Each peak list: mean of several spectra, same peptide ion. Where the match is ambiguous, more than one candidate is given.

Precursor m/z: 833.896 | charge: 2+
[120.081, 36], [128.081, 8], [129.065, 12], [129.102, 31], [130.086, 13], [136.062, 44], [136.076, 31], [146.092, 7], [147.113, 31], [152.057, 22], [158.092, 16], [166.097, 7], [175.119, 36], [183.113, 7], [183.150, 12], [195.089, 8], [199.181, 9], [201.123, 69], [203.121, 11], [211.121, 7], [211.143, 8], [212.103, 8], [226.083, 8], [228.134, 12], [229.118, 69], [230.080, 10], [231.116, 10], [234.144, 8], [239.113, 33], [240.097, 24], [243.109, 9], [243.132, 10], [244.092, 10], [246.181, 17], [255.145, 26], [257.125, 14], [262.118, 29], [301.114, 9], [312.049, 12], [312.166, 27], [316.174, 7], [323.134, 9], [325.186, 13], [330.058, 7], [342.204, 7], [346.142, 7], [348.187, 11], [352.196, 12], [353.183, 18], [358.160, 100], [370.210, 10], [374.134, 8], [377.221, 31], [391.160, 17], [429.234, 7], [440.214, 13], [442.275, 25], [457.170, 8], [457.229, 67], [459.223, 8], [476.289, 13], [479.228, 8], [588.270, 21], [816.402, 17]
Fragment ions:
ion	m/z
y1 +K	147.113
y2 +S	234.144
y3 +N	348.187
y4 +M	479.228
b2 +QQ	257.125
b3 +L	370.210
y1-H2O	129.102
y1-NH3	130.086
b2-H2O	239.113
b2-NH3	240.097
b3-H2O	352.196
b3-NH3	353.183
imm. Y	136.076
Plausible peptides:
1) QQLINQANDYMNSK	fairly confident
Modified residues: none | Theoretical neutral mass: 1665.7781 Da | Matched intensity: 20% | Species: Escherichia coli

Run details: The material is from Escherichia coli. Fragmentation: HCD.